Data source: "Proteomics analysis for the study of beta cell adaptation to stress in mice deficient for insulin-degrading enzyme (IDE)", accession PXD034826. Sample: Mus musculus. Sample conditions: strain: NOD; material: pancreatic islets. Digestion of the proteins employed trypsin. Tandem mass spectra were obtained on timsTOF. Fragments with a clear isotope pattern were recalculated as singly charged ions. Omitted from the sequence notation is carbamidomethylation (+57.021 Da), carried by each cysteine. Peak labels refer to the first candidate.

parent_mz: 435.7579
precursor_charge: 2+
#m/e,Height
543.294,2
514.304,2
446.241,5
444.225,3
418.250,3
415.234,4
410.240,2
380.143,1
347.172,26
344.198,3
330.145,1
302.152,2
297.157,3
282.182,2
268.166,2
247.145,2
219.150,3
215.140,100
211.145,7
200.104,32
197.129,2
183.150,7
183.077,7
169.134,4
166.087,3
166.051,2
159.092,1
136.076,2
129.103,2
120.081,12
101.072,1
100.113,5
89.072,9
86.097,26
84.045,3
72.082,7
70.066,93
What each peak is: 215.140 (y2 +PV) | 200.104 (b2 +AQ) | 347.172 (b3 +F) | 446.241 (b4 +V) | 543.294 (b5 +P) | 197.129 (y2-18) | 183.077 (b2-17) | 330.145 (b3-17) | 418.250 (a4) | 183.150 (int PL-28) | 211.145 (int PL) | 219.150 (int FV-28) | 247.145 (int FV) | 344.198 (int FVP) | 70.066 (imm P) | 72.082 (imm V) | 84.045 (imm Q-17) | 86.097 (imm L/I) | 101.072 (imm Q) | 120.081 (imm F)
Proposed peptide: AQFVPLPV
Assignment confidence: 0.98
Modifications: none
Chemical formula: C43H67N9O10
Monoisotopic mass: 869.5011 Da
Intensity explained: 87%
Source protein: Alpha-2-HS-glycoprotein (AHSG, P12763)
Organism: Bos taurus
Neutral mass: 869.501 Da
Cleavage: one end was not made by the enzyme
Order not shown by the fragments: A1-Q2, P7-V8